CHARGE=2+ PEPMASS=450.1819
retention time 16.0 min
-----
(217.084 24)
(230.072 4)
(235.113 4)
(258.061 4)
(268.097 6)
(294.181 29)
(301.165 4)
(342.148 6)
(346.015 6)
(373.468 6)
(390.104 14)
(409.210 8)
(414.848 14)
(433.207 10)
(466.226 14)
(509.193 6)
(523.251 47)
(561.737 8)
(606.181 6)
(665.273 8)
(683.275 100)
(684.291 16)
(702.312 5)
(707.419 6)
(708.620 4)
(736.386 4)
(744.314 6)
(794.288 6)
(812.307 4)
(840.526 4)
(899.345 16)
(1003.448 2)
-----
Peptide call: SEC[+57.0215]GGDFK (prob. 99%)
Theoretical neutral mass: 898.3491 Da | Matched intensity: 60% | Bonds covered: 5 of 7 | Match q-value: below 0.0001 | Measured neutral mass: 898.349 Da
Peaks accounted for: 683.275 -> y6, 523.251 -> y5, 294.181 -> y2, 217.084 -> b2, 466.226 -> y4, 665.273 -> y6-18, 409.210 -> y3, 342.148 -> y6^2, 606.181 -> b6

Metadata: Organism(s): Oncorhynchus mykiss. Conditions of this sample: material: posterior intestinal mucosa; treatment: mock exposure (sterile tryptic soya broth); time: 3 days post exposure; extract: FASP tryptic digest. The proteins were cleaved with trypsin. What were the spectra measured on? TripleTOF 5600.